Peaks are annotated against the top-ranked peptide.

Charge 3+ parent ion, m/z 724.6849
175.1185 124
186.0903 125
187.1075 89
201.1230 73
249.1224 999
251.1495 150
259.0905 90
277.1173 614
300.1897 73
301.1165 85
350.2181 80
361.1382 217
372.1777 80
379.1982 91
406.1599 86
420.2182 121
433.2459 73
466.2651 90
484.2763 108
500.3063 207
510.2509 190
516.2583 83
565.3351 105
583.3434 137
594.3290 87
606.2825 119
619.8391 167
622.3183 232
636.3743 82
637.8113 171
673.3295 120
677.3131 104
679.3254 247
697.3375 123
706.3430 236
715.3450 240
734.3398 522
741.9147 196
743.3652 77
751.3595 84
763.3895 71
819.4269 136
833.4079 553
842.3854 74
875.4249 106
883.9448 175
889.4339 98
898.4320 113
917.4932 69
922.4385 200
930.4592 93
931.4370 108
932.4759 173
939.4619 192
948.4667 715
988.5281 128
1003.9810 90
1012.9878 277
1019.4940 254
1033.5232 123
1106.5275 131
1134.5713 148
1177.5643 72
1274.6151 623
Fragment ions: 379.20 is y3 +MTK, 516.26 is y4 +H, 679.33 is y5 +Y, 922.44 is y8 +GSV, 1019.49 is y9 +P, 510.25 is y9²⁺, 1106.53 is y10 +S, 1177.56 is y11 +A, 1274.62 is y12 +P, 637.81 is y12²⁺, 706.34 is y13²⁺ +H, 819.43 is y15²⁺ +IL, 883.94 is y16²⁺ +E, 948.47 is y17²⁺ +E, 1012.99 is y18²⁺ +E, 277.12 is b2 +FE, 406.16 is b3 +E, 898.43 is b7, 697.34 is y13-H2O²⁺, 875.42 is y16-NH3²⁺, 939.46 is y17-H2O²⁺, 1003.98 is y18-H2O²⁺, 743.37 is b6-H2O, 249.12 is a2, 187.11 is SV internal, 251.15 is LH internal, 259.09 is EE internal, 372.18 is EEI internal
Proposed sequence: FEEEILHPASPGSVYHMTK
Confidence: 0.99
Chemical formula: C98H146N24O30S
Mass error: -1.3 ppm
Backbone bonds with an ion: 13 of 18
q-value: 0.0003
Precursor neutral mass: 2171.033 Da

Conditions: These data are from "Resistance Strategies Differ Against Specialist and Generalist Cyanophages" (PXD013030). Recorded for this sample: organism: Synechococcus; treatment: cyanophage infection. Peptides were generated by digestion with trypsin. Which instrument and fragmentation? Q Exactive and HCD.